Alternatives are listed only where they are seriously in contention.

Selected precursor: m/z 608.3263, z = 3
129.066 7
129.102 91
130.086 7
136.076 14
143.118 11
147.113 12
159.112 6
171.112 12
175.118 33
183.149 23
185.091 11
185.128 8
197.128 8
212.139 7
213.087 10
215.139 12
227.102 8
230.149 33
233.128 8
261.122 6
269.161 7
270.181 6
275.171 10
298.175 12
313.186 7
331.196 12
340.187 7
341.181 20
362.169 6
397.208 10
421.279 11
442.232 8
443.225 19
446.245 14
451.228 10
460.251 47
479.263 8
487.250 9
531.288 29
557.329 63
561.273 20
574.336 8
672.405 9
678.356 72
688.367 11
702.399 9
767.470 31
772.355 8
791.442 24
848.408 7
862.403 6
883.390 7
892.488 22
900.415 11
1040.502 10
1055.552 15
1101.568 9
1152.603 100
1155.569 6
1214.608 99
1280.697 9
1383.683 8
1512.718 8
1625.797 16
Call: TKTPDKPYTIFAPSTR
Posterior probability: 98%
PTMs: none
Elemental formula: C83H131N21O25
Theoretical neutral mass: 1821.9625 Da
Matched intensity: 41%
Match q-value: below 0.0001
Assigned peaks: 136.076 = Imm-Y, 175.118 = y1, 212.139 = b2-H2O, 230.149 = b2, 313.186 = b3-H2O, 331.196 = b3, 341.181 = PDK internal, 362.169 = PYT internal, 442.232 = KTPD internal, 443.225 = y4-NH3, 460.251 = y4, 531.288 = y5, 678.356 = y6, 791.442 = y7, 892.488 = y8, 1055.552 = y9, 1152.603 = y10, 1280.697 = y11

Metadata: Species of origin: Schistosoma mansoni. Experimental condition: material: male posterior third (back end); time: adult, 45 days after mouse infection; sex: male. Proteins were proteolysed with trypsin.